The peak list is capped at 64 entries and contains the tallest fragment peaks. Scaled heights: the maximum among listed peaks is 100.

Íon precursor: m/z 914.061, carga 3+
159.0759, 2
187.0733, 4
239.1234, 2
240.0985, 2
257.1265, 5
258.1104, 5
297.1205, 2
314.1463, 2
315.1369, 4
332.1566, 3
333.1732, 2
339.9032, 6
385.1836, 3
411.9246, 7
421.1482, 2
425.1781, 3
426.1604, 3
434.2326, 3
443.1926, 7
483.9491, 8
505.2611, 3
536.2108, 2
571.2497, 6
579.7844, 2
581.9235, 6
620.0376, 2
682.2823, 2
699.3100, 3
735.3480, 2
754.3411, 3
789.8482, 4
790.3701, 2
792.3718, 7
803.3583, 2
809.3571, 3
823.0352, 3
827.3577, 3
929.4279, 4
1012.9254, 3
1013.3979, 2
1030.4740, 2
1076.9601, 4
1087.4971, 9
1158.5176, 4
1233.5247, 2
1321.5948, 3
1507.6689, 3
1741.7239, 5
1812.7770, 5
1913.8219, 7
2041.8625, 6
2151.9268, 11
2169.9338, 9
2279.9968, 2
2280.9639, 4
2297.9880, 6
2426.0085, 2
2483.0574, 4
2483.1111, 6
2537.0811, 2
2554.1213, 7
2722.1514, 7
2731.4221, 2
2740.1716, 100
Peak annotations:
159.0759 a(2)
187.0733 b(2)
240.0985 b(3)-H2O
257.1265 QQ internal
258.1104 b(3)
297.1205 b(4)-H2O
314.1463 GQQ internal
333.1732 y(3)
385.1836 QQQ internal
425.1781 b(5)-H2O
426.1604 b(5)-NH3
434.2326 y(4)
443.1926 b(5)
505.2611 y(5)
571.2497 b(6)
579.7844 y(12)^2
682.2823 b(7)-NH3
699.3100 b(7)
735.3480 y(7)
754.3411 y(15)^2
789.8482 y(16)^2
792.3718 y(8)
809.3571 b(8)-H2O
827.3577 b(8)
929.4279 y(9)
1012.9254 y(20)-NH3^2
1030.4740 y(10)
1076.9601 y(21)-NH3^2
1087.4971 y(11)
1158.5176 y(12)
1233.5247 b(12)
1321.5948 y(13)
1507.6689 y(15)
1741.7239 y(17)
1812.7770 y(18)
1913.8219 y(19)
2041.8625 y(20)
2151.9268 y(21)-H2O
2169.9338 y(21)
2279.9968 y(22)-H2O
2280.9639 y(22)-NH3
2297.9880 y(22)
2426.0085 y(23)
2483.0574 y(24)
2537.0811 y(25)-NH3
2554.1213 y(25)
2740.1716 prec
Top hit: DAAGQQQQTAM[+31.9898]AGEYAGTHGTEATGEK, probable
Mods: dioxidation on M11
Elemental formula: C109H170N34O47S
Calculated mass: 2739.1678 Da
Matched intensity: 81%
Backbone bonds with an ion: 21 of 26
Order not fixed by the main ion series: D1-A2, G13-E14, T21-E22, G25-K27

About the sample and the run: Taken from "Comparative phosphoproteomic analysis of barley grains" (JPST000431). The enzyme used for digestion was trypsin. Source instrument: TripleTOF 5600.